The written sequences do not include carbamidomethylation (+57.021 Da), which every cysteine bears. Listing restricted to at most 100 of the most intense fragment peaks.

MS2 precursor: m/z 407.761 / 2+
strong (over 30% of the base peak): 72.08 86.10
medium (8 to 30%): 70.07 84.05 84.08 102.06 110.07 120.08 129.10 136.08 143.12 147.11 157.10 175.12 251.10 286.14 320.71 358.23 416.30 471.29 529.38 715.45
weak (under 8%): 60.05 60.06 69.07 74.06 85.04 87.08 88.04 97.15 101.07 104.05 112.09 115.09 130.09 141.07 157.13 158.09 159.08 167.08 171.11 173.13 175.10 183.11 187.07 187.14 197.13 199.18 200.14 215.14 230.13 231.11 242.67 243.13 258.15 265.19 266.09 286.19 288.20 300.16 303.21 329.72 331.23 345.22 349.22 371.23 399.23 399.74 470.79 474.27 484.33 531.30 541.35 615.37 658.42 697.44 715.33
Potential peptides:
  DAVLIRK, 35%
  VADLRLK, 15%
  VADLLRK, 5%
Annotated peaks, assuming the first: 147.11 -> y1, 303.21 -> y2, 416.30 -> y3, 529.38 -> y4, 265.19 -> y4(2+), 187.07 -> b2, 286.14 -> b3, 399.23 -> b4, 129.10 -> y1-H2O, 130.09 -> y1-NH3, 286.19 -> y2-NH3, 88.04 -> a1, 159.08 -> a2, 258.15 -> a3, 371.23 -> a4, 143.12 -> internal-AV-CO, 171.11 -> internal-AV, 72.08 -> immonium V, 84.08 -> immonium K-NH3, 86.10 -> immonium L/I, 112.09 -> immonium R-NH3

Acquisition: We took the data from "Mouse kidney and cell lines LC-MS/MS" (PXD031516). Sample species: Mus musculus. Experimental condition: genotype: wild type. Digestion was done with trypsin. The experiment used HCD for fragmentation.